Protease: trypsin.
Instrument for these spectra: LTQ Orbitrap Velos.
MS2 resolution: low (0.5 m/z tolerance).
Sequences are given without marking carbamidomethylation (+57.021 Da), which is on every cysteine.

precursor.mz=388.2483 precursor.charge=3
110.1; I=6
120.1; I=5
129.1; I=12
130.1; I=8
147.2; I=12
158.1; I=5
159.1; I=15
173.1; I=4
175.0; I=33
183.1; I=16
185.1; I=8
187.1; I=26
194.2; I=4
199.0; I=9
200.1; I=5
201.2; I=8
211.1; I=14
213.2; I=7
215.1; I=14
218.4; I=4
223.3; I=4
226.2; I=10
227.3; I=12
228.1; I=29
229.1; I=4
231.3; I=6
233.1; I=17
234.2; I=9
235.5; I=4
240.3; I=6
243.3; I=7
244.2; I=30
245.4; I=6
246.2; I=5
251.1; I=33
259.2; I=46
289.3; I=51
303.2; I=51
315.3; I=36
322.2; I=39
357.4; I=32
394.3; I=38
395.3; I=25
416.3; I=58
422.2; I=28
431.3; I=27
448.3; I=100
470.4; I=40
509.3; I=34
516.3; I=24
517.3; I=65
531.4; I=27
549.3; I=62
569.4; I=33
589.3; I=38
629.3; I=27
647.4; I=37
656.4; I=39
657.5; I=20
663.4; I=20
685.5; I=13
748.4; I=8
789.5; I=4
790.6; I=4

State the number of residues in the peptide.
10 residues.

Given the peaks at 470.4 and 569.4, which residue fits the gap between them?
The gap equals 99.0 and corresponds to valine (V), which has a residue mass of 99.1.

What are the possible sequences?
KQHISVLLPK
ID confidence: 0.99

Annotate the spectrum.
immonium H 110.1
y1-H2O or b2++ 129.1
y1 147.2
b5+++ 199.0
y2-H2O 226.2
b2-NH3 240.3
y2 244.2
y8+++ 303.2
y3 357.4
b3 394.3
y4 470.4
y5 569.4
y6 656.4
y6 isotope 657.5
b7-NH3 789.5

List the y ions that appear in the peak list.
y1, y2, y3, y4, y5, y6 and y8.

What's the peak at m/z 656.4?
m/z 656.4, ion y6, the last 6 residues (SVLLPK), charge 1+.

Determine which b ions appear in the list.
b3 and b5.